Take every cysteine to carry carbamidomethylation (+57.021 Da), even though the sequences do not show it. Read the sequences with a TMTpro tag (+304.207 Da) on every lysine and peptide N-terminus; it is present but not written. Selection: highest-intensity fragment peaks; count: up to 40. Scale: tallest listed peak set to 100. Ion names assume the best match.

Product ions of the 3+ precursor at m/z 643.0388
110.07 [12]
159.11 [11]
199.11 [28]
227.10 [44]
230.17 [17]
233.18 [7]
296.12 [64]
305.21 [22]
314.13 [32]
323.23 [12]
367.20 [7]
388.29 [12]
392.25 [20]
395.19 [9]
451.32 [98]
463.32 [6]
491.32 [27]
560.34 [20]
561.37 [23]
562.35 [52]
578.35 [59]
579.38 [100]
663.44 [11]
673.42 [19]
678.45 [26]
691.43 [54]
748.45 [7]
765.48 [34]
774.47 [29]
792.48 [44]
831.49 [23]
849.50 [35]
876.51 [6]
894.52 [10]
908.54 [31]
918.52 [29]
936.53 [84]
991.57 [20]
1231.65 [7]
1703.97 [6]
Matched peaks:
* 579.38 = y2
* 451.32 = y1
* 936.53 = b7
* 296.12 = int(SPE-H2O)
* 578.35 = b3
* 691.43 = b4
* 562.35 = y2-NH3
* 792.48 = b5
* 227.10 = int(PE)
* 849.50 = b6
* 765.48 = y4
* 314.13 = int(SPE)
* 908.54 = a7
* 918.52 = b7-H2O
* 774.47 = b5-H2O
* 199.11 = int(PE-CO)
* 491.32 = b2
* 678.45 = y3
* 561.37 = y2-H2O
* 831.49 = b6-H2O
* 305.21 = cleaved tag
* 991.57 = y6
* 392.25 = b1
* 560.34 = b3-H2O
* 673.42 = b4-H2O
* 663.44 = a4
* 894.52 = y5
* 748.45 = y4-NH3
* 1231.65 = b10-H2O
* 876.51 = y5-H2O
* 463.32 = a2
Candidates, best first:
- SVSLTGSPESVQK: 0.99
Modified residues: only the fixed ones; Molecular formula: C71[13C]14H145N17[15N]4O28; Error: +1.4 ppm; Explained intensity: 92%; Bonds covered: 12 of 12; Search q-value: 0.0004; Protein: Far upstream element-binding protein 2 (KHSRP, A0A9F2N708); Measured neutral mass: 1926.095 Da

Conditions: The specimen is from Python bivittatus. Sample conditions: material: heart ventricle tissue; mixed: pooled feeding timepoints (TMT multiplex). For digestion, trypsin was used. These spectra were measured on Q Exactive HF-X. The software merged each recognised isotope cluster into one peak at charge 1.